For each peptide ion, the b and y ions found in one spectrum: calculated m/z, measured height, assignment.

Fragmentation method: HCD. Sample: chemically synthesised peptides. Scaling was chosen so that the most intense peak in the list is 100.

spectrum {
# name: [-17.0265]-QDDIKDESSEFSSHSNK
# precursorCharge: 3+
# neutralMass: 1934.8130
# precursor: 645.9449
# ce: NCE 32
        mz          I      label
   147.113         17       y(1)
   227.066          5       b(2)
   243.127          9    y(4)^2+
   261.156         13       y(2)
   286.643         11    y(5)^2+
   330.159         21    y(6)^2+
   342.093         12       b(3)
   348.188         36       y(3)
   403.693         39    y(7)^2+
   414.175          1    b(7)^2+
   455.177         17       b(4)
   457.691          2    b(8)^2+
   468.215         10    y(8)^2+
   485.247         28       y(4)
   511.731          9    y(9)^2+
   555.247         12   y(10)^2+
   572.279         44       y(5)
   583.272          4       b(5)
   619.768          2   y(11)^2+
   659.311        100       y(6)
   677.281         17   y(12)^2+
   698.299         26       b(6)
   741.329         27   y(13)^2+
   794.824          3   b(14)^2+
   806.379         66       y(7)
   827.342         26       b(7)
   838.340          3   b(15)^2+
   895.361          2   b(16)^2+
   914.374         12       b(8)
   935.422         20       y(8)
  1001.406          8       b(9)
  1022.454          9       y(9)
  1109.486          4      y(10)
  1130.448         14      b(10)
  1353.555          2      y(12)
}

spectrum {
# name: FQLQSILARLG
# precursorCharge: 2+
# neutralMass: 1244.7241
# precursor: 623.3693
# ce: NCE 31
        mz          I      label
   189.123          4       y(2)
   276.134        100       b(2)
   345.224          8       y(3)
   389.218         17       b(3)
   416.262         19       y(4)
   485.806          2    y(9)^2+
   517.277          3       b(4)
   529.346         27       y(5)
   604.309          2       b(5)
   642.430         17       y(6)
   717.393          2       b(6)
   729.462         63       y(7)
   857.520         56       y(8)
   970.604         92       y(9)
  1098.663          2      y(10)
}

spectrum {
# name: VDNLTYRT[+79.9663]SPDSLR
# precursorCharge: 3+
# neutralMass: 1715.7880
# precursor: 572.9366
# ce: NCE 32
        mz          I      label
   175.119         18       y(1)
   215.103         50       b(2)
   329.146         23       b(3)
   375.235         41       y(3)
   442.230          4       b(4)
   490.262          8       y(4)
   587.315         27       y(5)
   587.766         14    y(9)^2+
   638.290         48   y(10)^2+
   674.347         28       y(6)
   694.832         29   y(11)^2+
   751.854        100   y(12)^2+
   809.367         56   y(13)^2+
}

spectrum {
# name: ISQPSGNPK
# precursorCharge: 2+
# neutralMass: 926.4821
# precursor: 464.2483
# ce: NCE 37
        mz          I      label
   147.113          7       y(1)
   201.123          8       b(2)
   244.166         64       y(2)
   300.161          9    y(6)^2+
   358.208          7       y(3)
   415.230         16       y(4)
   502.262         21       y(5)
   599.315        100       y(6)
   727.373          2       y(7)
   814.405         15       y(8)
}

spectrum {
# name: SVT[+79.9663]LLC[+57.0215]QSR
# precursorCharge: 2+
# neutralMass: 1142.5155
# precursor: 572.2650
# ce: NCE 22
        mz          I      label
   175.119          6       y(1)
   187.108         39       b(2)
   262.151         11       y(2)
   368.122         25       b(3)
   390.210         18       y(3)
   479.215          8    y(7)^2+
   481.206         24       b(4)
   528.749          3    y(8)^2+
   550.240        100       y(4)
   594.290         24       b(5)
   663.324         95       y(5)
   776.408         31       y(6)
   957.422         59       y(7)
}

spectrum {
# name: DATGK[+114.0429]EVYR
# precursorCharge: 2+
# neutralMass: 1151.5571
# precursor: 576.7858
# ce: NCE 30
        mz          I      label
   175.119         18       y(1)
   187.071         35       b(2)
   288.119         14       b(3)
   338.182         30       y(2)
   345.140          1       b(4)
   404.719         17    y(5)^2+
   433.230         22    y(6)^2+
   437.251         22       y(3)
   483.754         91    y(7)^2+
   519.272         11    y(8)^2+
   566.293         55       y(4)
   587.278          6       b(5)
   716.321          4       b(6)
   808.431         26       y(5)
   815.389          5       b(7)
   865.453        100       y(6)
   966.500         44       y(7)
   978.453          3       b(8)
}

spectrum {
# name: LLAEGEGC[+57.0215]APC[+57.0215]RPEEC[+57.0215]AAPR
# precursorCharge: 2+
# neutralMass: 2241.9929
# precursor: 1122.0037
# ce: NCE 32
        mz          I      label
   175.119         16       y(1)
   227.175         15       b(2)
   272.172         42       y(2)
   298.213         16       b(3)
   343.209         16       y(3)
   414.246         15       y(4)
   574.277         34       y(5)
   671.803         15   y(11)^2+
   703.319         34       y(6)
   707.322         19   y(12)^2+
   815.848        100   y(14)^2+
   908.880         98   y(16)^2+
   929.415         55       y(8)
  1314.593         22      b(12)
  1540.688         16      b(14)
  1669.731         21      b(15)
  1971.836         22      b(18)
}

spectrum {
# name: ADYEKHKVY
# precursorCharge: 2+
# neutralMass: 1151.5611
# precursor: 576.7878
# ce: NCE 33
        mz          I      label
   182.081         25       y(1)
   187.071         18       b(2)
   281.150         34       y(2)
   337.703          2    y(5)^2+
   350.135         14       b(3)
   402.224          6    y(6)^2+
   409.245         22       y(3)
   436.717         57    b(7)^2+
   479.177         10       b(4)
   483.756         60    y(7)^2+
   486.251        100    b(8)^2+
   541.269         28    y(8)^2+
   546.303         28       y(4)
   607.272          4       b(5)
   674.398         27       y(5)
   744.331          5       b(6)
   803.441         17       y(6)
   872.426         29       b(7)
   966.504         15       y(7)
   971.495          7       b(8)
  1081.531          5       y(8)
}